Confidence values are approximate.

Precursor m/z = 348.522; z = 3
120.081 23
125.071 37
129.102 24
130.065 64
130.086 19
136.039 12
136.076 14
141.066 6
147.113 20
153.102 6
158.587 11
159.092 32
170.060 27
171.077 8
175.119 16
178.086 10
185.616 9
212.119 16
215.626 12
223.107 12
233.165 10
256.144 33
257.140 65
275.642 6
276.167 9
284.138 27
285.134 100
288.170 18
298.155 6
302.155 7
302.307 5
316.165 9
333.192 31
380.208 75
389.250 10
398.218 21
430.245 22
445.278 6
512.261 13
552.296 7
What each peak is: 147.113 y1+, 333.192 y2+, 430.245 y3+, 215.626 y3++, 285.134 b2+, 398.218 b3+, 512.261 b4+, 129.102 y1-H2O+, 130.086 y1-NH3+, 316.165 y2-NH3+, 158.587 y2-NH3++, 380.208 b3-H2O+, 298.155 b5-H2O++, 257.140 a2+, 256.144 int(PW-CO), 284.138 int(PW), 120.081 Imm-F, 159.092 Imm-W
ID: HFLNTPWK isolated at M+1
Reliability: fairly confident, 90%
Modifications: none
Chemical formula: C51H71N13O11
Intensity explained: 63%
Cleavages seen: 6 of 7

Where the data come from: The sample under study is from Mus musculus. Sample details: material: prostate; treatment: untreated; time: 8 weeks. Proteolytic enzyme: trypsin. Fragmentation was carried out by HCD, with Q Exactive as the instrument.